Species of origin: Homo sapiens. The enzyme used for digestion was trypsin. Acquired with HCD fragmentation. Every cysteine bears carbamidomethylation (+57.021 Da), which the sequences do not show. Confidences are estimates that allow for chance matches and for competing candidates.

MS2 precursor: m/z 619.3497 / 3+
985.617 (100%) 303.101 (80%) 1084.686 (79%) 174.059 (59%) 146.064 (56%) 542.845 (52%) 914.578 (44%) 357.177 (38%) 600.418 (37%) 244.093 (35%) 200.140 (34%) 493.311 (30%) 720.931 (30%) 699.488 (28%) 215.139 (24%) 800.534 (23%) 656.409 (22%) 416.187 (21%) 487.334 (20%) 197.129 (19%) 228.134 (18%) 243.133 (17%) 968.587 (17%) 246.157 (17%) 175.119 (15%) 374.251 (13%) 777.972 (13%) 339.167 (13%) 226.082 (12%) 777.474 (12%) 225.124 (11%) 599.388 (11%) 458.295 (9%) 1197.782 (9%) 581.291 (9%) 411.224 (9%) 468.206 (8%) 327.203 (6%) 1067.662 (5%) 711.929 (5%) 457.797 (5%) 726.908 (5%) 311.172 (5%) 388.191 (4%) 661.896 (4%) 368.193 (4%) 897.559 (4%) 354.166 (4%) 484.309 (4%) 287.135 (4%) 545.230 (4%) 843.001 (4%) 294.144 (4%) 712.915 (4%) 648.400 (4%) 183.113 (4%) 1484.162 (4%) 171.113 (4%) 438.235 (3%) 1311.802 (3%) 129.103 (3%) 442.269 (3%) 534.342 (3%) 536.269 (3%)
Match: [Acetyl]-MELENIVANTVLLKAR - 99%
Modifications: acetylation on the N-terminus | Formula: C81H142N22O25S | Monoisotopic mass: 1855.0237 Da | Error: +1.9 ppm | Neutral mass: 1855.027 Da | Order taken from the database: none
Fragment matches:
985.617 (100%)[y9] 303.101 (80%)[b2] 1084.686 (79%)[y10] 174.059 (59%)[b1] 146.064 (56%)[a1] 542.845 (52%)[y10^2] 914.578 (44%)[y8] 357.177 (38%)[int(LEN)] 600.418 (37%)[y5] 244.093 (35%)[int(EN)] 200.140 (34%)[int(KA)] 493.311 (30%)[y9^2] 720.931 (30%)[y13^2] 699.488 (28%)[y6] 215.139 (24%)[int(EL-28)] 800.534 (23%)[y7] 656.409 (22%)[y12^2] 416.187 (21%)[b3] 487.334 (20%)[y4] 197.129 (19%)[none] 228.134 (18%)[int(NI)] 243.133 (17%)[int(EL)] 968.587 (17%)[y9-17] 246.157 (17%)[y2] 175.119 (15%)[y1] 374.251 (13%)[y3] 777.972 (13%)[y14^2 M+1] 339.167 (13%)[int(LEN-18)] 226.082 (12%)[int(EN-18)] 777.474 (12%)[y14^2] 225.124 (11%)[int(EL-18)] 599.388 (11%)[y11^2] 458.295 (9%)[none] 1197.782 (9%)[none] 581.291 (9%)[none] 411.224 (9%)[none] 468.206 (8%)[none] 327.203 (6%)[int(NIV)] 1067.662 (5%)[y10-17] 711.929 (5%)[y13-18^2] 457.797 (5%)[y8^2] 726.908 (5%)[none] 311.172 (5%)[none] 388.191 (4%)[a3] 661.896 (4%)[none] 368.193 (4%)[none] 897.559 (4%)[y8-17] 354.166 (4%)[none] 484.309 (4%)[y9-18^2] 287.135 (4%)[int(ANT)] 545.230 (4%)[b4] 843.001 (4%)[none] 294.144 (4%)[none] 712.915 (4%)[none] 648.400 (4%)[none] 183.113 (4%)[none] 1484.162 (4%)[none] 171.113 (4%)[int(VA)] 438.235 (3%)[none] 1311.802 (3%)[y12] 129.103 (3%)[none] 442.269 (3%)[none] 534.342 (3%)[none] 536.269 (3%)[none]